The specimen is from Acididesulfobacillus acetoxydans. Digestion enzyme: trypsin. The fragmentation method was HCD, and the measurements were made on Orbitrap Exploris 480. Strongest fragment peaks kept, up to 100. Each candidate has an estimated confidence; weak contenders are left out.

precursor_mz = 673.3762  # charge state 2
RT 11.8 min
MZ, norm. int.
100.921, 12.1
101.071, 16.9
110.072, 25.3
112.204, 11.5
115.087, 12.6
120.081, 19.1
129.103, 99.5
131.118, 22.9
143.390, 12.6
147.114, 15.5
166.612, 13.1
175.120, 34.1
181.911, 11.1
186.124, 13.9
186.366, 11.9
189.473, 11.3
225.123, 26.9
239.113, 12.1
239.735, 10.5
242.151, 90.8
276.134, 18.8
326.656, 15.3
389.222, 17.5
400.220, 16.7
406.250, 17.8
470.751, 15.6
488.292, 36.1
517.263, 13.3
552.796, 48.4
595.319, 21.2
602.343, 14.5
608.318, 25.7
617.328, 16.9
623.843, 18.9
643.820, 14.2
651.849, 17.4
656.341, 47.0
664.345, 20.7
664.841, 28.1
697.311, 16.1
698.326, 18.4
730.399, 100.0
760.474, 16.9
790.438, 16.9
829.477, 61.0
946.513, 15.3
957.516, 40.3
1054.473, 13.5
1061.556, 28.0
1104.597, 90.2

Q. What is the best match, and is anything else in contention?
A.
- IQFQVGANKGQR, very high

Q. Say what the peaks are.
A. 101.071: imm Q, 120.081: imm F, 175.120: y1, 186.124: int(KG), 225.123: b2-NH3, 242.151: b2, 276.134: int(QF), 389.222: b3, 470.751: y9-NH3^2, 488.292: y4, 552.796: y10^2, 602.343: y5, 608.318: y11-NH3^2, 656.341: b6-NH3, 730.399: y7, 829.477: y8, 957.516: y9, 1104.597: y10